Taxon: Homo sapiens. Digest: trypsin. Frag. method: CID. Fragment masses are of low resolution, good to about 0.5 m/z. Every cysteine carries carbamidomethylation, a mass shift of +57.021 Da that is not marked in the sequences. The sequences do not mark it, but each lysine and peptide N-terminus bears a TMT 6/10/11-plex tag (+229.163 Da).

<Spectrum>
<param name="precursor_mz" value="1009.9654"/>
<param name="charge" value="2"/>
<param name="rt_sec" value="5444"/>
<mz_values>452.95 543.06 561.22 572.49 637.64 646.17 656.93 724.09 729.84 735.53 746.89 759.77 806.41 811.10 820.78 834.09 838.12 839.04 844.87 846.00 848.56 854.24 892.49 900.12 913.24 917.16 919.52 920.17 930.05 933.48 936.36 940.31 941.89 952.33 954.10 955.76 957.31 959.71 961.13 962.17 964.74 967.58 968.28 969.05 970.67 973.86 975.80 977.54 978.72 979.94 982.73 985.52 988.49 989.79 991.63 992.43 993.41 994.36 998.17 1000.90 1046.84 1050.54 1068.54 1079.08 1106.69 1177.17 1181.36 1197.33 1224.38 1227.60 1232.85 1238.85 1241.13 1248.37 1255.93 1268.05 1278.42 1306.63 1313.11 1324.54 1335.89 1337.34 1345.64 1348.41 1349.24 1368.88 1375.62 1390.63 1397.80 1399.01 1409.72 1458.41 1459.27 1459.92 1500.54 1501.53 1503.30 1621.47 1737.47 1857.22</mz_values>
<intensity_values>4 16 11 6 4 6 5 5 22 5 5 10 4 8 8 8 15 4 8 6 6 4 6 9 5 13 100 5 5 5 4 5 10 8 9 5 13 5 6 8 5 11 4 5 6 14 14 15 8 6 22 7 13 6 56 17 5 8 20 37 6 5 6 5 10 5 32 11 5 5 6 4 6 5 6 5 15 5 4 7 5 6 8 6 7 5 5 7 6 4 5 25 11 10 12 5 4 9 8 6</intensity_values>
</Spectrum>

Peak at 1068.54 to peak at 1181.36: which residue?
Between the peaks lies a gap of 112.82, matching leucine or isoleucine (L/I), for which the residue mass is 113.08.

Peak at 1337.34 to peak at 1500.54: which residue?
The observed gap, 163.20, agrees with the residue mass of tyrosine (Y), 163.06.

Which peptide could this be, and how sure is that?
AAFYEEQINYYDTY
Probability: 0.99
Runners-up: none

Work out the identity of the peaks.
- 1000.90: prec-H2O^2+
- 1181.36: b8
- 1458.41: b10
- 543.06: y4-H2O
- 838.12: y6
- 1278.42: b9-NH3
- 1500.54: y11
- 1459.27: b10 13C
- 561.22: y4
- 1621.47: b11
- 811.10: b5
- 1068.54: b7
- 1337.34: y10
- 724.09: y5
- 1501.53: y11 13C
- 940.31: b6
- 839.04: y6 13C